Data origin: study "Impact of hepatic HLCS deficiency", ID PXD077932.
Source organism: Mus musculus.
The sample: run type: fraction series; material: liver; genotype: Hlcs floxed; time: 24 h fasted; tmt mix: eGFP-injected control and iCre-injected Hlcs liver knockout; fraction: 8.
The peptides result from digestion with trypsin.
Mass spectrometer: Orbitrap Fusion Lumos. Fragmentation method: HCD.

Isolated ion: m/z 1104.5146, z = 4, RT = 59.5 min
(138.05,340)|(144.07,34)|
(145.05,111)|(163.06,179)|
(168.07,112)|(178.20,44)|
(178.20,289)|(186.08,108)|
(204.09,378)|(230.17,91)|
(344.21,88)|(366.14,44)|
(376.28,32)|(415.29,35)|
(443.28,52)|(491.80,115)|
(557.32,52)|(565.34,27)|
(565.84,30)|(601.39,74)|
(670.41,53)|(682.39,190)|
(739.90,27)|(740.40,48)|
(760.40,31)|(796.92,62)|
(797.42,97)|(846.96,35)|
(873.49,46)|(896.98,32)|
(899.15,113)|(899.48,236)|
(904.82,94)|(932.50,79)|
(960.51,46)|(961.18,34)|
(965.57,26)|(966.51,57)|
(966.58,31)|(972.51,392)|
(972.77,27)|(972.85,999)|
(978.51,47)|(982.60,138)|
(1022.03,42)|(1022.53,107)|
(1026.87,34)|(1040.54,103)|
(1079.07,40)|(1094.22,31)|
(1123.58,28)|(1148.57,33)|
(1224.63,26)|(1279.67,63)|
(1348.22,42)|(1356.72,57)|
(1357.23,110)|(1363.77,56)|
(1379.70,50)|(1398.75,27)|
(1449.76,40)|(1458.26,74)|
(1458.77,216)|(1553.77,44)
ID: [TMT6plex]-NVNISYTVNDSFFPQRPQK[TMT6plex] with an N-glycan of composition HexNAc2Hex8 (+1702.581 Da); the site is not settled (very likely, 90%)
Precursor neutral mass: 4414.029 Da
Fragment assignments:
376.28 y1 +K[TMT6plex]
601.39 y3 +PQ
982.60 y6 +PQR
491.80 y6^2
565.34 y7^2 +F
1363.77 y9 +SF
682.39 y9^2
739.90 y10^2 +D
796.92 y11^2 +N
896.98 y13^2 +TV
978.51 y14^2 +Y
1022.03 y15^2 +S
344.21 b1 +[TMT6plex]-N
443.28 b2 +V
557.32 b3 +N
670.41 b4 +I
965.57 y6-NH3
415.29 a2
138.05 HexNAc fragment
144.07 HexNAc fragment
168.07 HexNAc-2H2O
186.08 HexNAc-H2O
204.09 HexNAc
366.14 HexHexNAc
904.82 Y0^3
972.51 Y1^3
1094.22 Y3^3
1356.72 Y0^2
1458.26 Y1^2
230.17 tag ion
565.84 y7^2 iso1
797.42 y11^2 iso1
966.58 y6-NH3 iso1
972.85 Y1^3 iso1
1357.23 Y0^2 iso1
1458.77 Y1^2 iso1